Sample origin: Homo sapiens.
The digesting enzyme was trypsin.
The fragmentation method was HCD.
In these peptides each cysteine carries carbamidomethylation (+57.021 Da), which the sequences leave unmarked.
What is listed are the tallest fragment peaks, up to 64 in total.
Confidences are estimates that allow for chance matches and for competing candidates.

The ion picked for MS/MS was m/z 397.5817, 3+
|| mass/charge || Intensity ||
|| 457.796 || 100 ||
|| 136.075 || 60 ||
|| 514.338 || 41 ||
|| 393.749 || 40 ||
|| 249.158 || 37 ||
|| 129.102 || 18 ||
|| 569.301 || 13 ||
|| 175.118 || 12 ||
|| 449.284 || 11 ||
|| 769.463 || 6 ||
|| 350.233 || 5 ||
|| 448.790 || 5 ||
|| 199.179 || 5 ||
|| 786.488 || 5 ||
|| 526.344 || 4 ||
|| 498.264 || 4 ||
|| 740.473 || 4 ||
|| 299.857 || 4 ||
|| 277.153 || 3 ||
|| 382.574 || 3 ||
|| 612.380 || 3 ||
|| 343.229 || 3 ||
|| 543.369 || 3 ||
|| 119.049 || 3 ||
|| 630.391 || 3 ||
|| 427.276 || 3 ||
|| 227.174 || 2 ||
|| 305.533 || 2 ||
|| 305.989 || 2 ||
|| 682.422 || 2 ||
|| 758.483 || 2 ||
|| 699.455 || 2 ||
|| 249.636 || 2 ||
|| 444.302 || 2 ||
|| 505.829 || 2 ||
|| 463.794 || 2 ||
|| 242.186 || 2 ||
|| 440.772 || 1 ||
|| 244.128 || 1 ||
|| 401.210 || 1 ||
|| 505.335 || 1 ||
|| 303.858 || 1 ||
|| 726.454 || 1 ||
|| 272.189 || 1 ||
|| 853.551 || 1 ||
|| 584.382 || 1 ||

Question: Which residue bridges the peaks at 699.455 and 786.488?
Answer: Observed difference: 87.033. Matching residue: serine (S). Residue mass: 87.032.

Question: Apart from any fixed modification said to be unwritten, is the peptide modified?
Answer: No, none.

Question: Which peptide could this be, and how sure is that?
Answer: YLKSGVVLRR (very high, 99%)

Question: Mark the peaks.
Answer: 457.80 is y8^2+, 136.08 is immonium Y, 514.34 is y9^2+, 393.75 is y7^2+, 249.16 is a2, 175.12 is y1, 449.28 is y8-NH3^2+, 769.46 is y7-NH3, 350.23 is y6^2+, 448.79 is y8-H2O^2+, 786.49 is y7, 526.34 is y4-NH3, 277.15 is b2, 343.23 is y9^3+, 543.37 is y4, 427.28 is y3-NH3, 305.53 is y8^3+, 699.46 is y6, 444.30 is y3, 505.83 is y9-NH3^2+, 242.19 is internal LK, 244.13 is internal SGV, 505.34 is y9-H2O^2+, 272.19 is y4^2+